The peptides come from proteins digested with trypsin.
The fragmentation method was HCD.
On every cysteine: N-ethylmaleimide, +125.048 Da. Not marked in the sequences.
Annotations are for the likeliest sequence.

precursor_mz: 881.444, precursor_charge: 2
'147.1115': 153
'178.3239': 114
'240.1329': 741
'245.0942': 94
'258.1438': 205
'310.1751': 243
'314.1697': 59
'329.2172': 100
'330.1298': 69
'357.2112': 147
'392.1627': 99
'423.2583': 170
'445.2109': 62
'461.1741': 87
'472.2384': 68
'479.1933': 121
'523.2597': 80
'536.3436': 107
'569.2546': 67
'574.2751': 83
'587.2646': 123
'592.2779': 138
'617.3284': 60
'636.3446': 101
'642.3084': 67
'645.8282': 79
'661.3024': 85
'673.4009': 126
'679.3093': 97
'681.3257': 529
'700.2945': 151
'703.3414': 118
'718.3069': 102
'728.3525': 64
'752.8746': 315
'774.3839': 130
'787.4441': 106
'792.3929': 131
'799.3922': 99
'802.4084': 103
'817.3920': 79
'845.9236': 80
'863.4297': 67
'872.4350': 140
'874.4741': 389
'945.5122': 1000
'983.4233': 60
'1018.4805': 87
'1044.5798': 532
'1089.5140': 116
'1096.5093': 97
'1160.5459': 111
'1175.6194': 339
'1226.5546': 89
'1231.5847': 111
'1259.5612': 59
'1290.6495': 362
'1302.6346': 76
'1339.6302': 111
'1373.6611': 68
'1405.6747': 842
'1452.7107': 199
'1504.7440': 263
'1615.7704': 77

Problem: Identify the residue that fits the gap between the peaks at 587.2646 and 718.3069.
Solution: Peak-to-peak difference 131.0423; matches methionine (M), residue mass 131.0405.

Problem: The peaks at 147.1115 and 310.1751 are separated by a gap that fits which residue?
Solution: A residue mass of 163.0633, that of tyrosine (Y), matches the observed gap of 163.0636.

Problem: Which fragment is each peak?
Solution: {"147.1115": "y1", "240.1329": "b3-H2O", "258.1438": "b3", "310.1751": "y2", "314.1697": "internal VVD", "329.2172": "a4", "330.1298": "internal VDD", "357.2112": "b4", "423.2583": "y3", "472.2384": "b5", "536.3436": "y4", "569.2546": "b6-H2O", "587.2646": "b6", "645.8282": "y11²⁺", "673.4009": "y5", "700.2945": "b7-H2O", "703.3414": "y12²⁺", "718.3069": "b7", "752.8746": "y13²⁺", "787.4441": "y6", "799.3922": "b15-H2O²⁺", "802.4084": "y14²⁺", "845.9236": "y15²⁺", "872.4350": "prec-H2O²⁺", "874.4741": "y7", "945.5122": "y8", "1044.5798": "y9", "1175.6194": "y10", "1290.6495": "y11", "1339.6302": "b13", "1405.6747": "y12", "1452.7107": "b14", "1504.7440": "y13", "1615.7704": "b15"}

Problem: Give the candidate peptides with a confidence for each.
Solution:
1) ASVVDDMVASNHLLYK, near certain, 99%

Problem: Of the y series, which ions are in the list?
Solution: y1, y2, y3, y4, y5, y6, y7, y8, y9, y10, y11, y12, y13, y14 and y15.

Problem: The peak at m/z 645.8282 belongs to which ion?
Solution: The ion at m/z 645.8282 is y11²⁺, corresponding to the last 11 residues (DMVASNHLLYK), charge 2+.